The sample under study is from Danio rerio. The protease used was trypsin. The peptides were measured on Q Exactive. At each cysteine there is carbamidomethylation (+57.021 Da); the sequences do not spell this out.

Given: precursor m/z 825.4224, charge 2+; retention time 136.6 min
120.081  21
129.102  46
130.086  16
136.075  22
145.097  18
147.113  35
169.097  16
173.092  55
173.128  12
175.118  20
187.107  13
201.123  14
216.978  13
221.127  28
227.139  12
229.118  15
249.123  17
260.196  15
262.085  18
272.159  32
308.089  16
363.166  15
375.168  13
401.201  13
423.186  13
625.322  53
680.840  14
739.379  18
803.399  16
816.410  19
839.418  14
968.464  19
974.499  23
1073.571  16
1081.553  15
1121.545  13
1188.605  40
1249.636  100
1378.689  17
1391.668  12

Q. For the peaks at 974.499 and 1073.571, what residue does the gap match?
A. Difference 99.072, in line with valine (V) (residue mass 99.068).

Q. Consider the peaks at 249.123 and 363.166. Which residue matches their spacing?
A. Spacing 114.043 -> asparagine (N), residue mass 114.043.

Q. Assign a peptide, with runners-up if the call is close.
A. TFNVDVYEEIHRK [confident]

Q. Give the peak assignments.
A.
m/z 120.081: Imm-F
m/z 129.102: y1-18
m/z 130.086: y1-17
m/z 136.075: Imm-Y
m/z 147.113: y1
m/z 221.127: a2
m/z 249.123: b2
m/z 363.166: b3
m/z 816.410: prec-18^2
m/z 974.499: y7
m/z 1073.571: y8
m/z 1188.605: y9

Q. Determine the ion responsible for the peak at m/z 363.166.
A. m/z 363.166 corresponds to b3, i.e. the first 3 residues (TFN), charge 1+.

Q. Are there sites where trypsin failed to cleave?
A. The peptide has 1, after R12.

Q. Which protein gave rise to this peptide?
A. COP9 signalosome complex subunit 1 isoform X1 (gps1, A0AC58IZP2), residues 144 to 156.

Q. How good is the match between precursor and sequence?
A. Theory gives m/z 825.4177; the error is then +5.6 ppm.